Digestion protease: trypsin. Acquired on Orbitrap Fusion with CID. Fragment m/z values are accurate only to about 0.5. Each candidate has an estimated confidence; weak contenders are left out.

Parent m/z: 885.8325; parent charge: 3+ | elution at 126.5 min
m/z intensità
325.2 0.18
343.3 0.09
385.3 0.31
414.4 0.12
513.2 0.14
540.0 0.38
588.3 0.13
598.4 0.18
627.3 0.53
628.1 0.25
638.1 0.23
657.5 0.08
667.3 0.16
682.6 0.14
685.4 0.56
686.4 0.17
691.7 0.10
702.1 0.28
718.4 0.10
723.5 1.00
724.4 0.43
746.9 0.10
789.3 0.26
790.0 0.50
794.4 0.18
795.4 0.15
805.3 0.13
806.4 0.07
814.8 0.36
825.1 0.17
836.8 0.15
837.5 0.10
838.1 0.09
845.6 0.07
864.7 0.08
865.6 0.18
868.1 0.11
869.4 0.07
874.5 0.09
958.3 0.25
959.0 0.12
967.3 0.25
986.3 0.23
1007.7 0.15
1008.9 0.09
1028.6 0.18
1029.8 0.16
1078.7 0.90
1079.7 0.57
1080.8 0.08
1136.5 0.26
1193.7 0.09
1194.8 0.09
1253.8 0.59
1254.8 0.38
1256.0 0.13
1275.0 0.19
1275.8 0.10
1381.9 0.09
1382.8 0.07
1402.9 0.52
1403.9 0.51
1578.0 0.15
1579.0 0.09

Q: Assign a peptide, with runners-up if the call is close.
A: [TMT6plex]-IAPSSPPQAPVQPGAFSAPLQPIR - 0.99

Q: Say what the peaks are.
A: 343.3 b1, 385.3 y3, 414.4 b2, 513.2 y4, 540.0 b9++, 598.4 b4, 627.3 y12++, 638.1 b11++, 657.5 a5, 682.6 y13-H2O++, 685.4 b5, 686.4 b5 isotope, 691.7 y13++, 702.1 b12++, 723.5 y6, 724.4 y6 isotope, 794.4 y7, 814.8 b15++, 825.1 y16++, 958.3 b18-H2O++, 967.3 b18++, 986.3 y19++, 1007.7 b8, 1008.9 b8 isotope, 1028.6 y9, 1078.7 b9, 1079.7 b9 isotope, 1136.5 b21++, 1253.8 y12, 1254.8 y12 isotope, 1275.0 b11, 1275.8 b11 isotope, 1381.9 y13, 1382.8 y13 isotope, 1402.9 b12, 1403.9 b12 isotope, 1578.0 y15, 1579.0 y15 isotope

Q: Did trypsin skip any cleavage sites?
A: No, none.

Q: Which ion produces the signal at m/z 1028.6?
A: The identity of the m/z 1028.6 peak is y9: the last 9 residues (FSAPLQPIR), charge 1+.

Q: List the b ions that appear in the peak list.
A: b1, b2, b4, b5, b8, b9, b11, b12, b15, b18 and b21.